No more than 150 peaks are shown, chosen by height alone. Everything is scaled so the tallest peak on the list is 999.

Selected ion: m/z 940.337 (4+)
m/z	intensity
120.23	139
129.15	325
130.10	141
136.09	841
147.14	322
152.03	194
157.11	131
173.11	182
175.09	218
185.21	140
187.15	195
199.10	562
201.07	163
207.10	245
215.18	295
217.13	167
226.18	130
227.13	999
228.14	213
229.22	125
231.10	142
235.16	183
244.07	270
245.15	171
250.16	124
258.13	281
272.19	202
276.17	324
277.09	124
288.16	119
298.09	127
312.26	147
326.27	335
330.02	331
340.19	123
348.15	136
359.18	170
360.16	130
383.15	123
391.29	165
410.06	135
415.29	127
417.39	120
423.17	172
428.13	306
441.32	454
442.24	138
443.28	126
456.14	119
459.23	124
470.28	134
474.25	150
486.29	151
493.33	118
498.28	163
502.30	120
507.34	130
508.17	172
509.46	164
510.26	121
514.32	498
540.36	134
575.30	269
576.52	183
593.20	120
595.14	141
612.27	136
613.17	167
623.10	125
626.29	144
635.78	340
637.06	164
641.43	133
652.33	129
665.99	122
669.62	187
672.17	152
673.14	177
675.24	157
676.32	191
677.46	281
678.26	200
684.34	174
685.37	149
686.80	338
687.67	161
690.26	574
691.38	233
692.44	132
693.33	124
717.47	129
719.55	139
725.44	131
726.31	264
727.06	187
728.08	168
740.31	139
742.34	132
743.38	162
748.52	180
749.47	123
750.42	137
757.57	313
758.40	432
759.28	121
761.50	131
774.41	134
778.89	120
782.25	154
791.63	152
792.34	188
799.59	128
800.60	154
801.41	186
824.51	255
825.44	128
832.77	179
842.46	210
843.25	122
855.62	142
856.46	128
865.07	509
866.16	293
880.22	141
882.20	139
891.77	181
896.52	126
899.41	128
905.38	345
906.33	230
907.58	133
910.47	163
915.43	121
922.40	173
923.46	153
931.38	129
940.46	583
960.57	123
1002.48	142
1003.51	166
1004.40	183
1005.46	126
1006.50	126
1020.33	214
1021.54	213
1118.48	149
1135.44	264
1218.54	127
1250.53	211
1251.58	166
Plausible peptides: not identified

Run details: Source species: Mus musculus. Mass spectrometer used: Orbitrap Fusion Lumos. MS2 resolution: low (0.5 m/z tolerance).